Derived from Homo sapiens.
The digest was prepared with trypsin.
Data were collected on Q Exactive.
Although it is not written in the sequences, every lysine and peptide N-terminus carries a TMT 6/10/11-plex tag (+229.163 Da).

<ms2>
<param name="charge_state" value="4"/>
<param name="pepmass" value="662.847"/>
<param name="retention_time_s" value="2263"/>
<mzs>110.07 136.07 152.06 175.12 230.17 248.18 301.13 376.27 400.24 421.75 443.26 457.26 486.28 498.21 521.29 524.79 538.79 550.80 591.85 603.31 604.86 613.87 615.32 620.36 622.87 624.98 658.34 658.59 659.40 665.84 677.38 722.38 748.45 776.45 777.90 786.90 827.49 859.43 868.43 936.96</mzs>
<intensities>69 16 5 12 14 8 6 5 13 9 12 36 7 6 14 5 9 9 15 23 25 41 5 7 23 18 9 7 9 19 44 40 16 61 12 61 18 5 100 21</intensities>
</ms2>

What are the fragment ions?
175.12  y1
421.75  y4++
486.28  y5++
550.80  y6++
615.32  y7++
665.84  y8++
722.38  y9++
786.90  y10++
868.43  y11++
936.96  y12++
624.98  y12+++
521.29  b2
620.36  b3
677.38  b4
776.45  b5
457.26  b6++
538.79  b7++
603.31  b8++
777.90  y10-H2O++
859.43  y11-H2O++
748.45  a5
658.34  prec-H2O++++
658.59  prec-NH3++++
301.13  internal HY
110.07  H immonium
230.17  whole tag

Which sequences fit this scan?
YQVGVHYELTEEEKFYR
Confidence: high
Next best: n/a

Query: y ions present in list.
y1, y4, y5, y6, y7, y8, y9, y10, y11 and y12.

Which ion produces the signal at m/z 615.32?
m/z: 615.32 | Ion: y7++ | Description: the last 7 residues (EEEKFYR), charge 2+

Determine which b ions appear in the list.
b2, b3, b4, b5, b6, b7 and b8.

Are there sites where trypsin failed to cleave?
1 missed, following K14.